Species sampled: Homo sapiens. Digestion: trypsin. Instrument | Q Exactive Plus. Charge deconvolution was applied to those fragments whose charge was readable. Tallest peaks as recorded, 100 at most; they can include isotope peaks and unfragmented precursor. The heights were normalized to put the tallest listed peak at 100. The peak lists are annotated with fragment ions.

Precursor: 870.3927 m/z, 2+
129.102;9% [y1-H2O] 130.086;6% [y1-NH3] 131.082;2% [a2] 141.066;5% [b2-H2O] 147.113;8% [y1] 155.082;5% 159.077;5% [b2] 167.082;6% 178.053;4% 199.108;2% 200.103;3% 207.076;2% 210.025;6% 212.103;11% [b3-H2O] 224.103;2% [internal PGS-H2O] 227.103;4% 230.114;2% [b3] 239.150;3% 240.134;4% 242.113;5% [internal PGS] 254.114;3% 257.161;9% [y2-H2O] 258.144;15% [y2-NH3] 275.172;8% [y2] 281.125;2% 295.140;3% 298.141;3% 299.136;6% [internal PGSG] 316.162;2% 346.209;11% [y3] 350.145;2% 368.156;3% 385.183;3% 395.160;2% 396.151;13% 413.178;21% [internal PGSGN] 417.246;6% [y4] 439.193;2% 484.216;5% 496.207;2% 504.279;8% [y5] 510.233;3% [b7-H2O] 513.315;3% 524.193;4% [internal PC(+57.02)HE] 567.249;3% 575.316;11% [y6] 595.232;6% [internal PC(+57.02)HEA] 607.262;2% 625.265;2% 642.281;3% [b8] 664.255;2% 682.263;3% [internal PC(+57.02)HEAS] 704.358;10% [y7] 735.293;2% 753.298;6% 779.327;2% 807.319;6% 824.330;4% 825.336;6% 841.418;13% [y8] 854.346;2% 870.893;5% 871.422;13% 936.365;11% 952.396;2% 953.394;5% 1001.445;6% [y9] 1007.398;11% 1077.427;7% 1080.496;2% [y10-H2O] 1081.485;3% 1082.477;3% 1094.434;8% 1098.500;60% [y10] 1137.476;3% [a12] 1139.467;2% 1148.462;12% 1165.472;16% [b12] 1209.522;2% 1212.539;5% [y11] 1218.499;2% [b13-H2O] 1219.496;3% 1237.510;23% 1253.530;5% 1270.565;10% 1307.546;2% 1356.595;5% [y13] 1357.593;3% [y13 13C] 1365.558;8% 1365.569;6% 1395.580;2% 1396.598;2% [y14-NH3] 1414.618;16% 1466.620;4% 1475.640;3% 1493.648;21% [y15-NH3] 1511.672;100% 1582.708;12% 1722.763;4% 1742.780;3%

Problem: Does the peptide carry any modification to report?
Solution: Yes, the following: carbamidomethylation on C10.

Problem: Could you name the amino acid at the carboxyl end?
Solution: That is lysine (K).

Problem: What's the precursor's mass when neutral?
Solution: 1738.771 Da, calculated as (m/z − 1.00728) × 2.

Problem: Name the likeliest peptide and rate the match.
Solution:
#1 ASAPGSGNPC(+57.02)HEASAAQK, probability 0.99

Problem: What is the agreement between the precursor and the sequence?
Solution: By calculation the m/z is 870.3919, which means an error of +0.9 ppm.

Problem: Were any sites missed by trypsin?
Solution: No, none.